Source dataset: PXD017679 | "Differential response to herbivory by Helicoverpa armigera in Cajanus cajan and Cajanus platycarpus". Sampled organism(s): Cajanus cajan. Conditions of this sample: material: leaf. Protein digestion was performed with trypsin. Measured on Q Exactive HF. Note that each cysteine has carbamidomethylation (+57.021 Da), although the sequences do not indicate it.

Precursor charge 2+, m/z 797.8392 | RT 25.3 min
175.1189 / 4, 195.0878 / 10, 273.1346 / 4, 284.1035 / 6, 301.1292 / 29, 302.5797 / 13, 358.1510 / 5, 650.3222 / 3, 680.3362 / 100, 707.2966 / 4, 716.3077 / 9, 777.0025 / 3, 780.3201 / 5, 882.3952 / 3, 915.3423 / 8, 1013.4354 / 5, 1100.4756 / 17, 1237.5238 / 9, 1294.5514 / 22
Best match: YHGHSMSDPGSTYR
Confidence in the match: 99%
Modifications: none | Elemental formula: C67H95N21O23S | Theoretical neutral mass: 1593.6630 Da | Precursor mass error: +0.5 ppm | Share of listed intensity explained: 88% | Cleavages seen: 8 of 13 | Measured neutral mass: 1593.664 Da | Order taken from the database: S7-D8, P9-Y13
Marked peaks: y(1) +R = 175.1189 | y(6) = 680.3362 | y(8) +SD = 882.3952 | y(9) +M = 1013.4354 | y(10) +S = 1100.4756 | y(11) +H = 1237.5238 | y(12) +G = 1294.5514 | y(13) 2+ +H = 716.3077 | b(2) +YH = 301.1292 | b(3) +G = 358.1510 | b(8) = 915.3423 | y(13)-H2O 2+ = 707.2966 | a(2) = 273.1346 | int. HG = 195.0878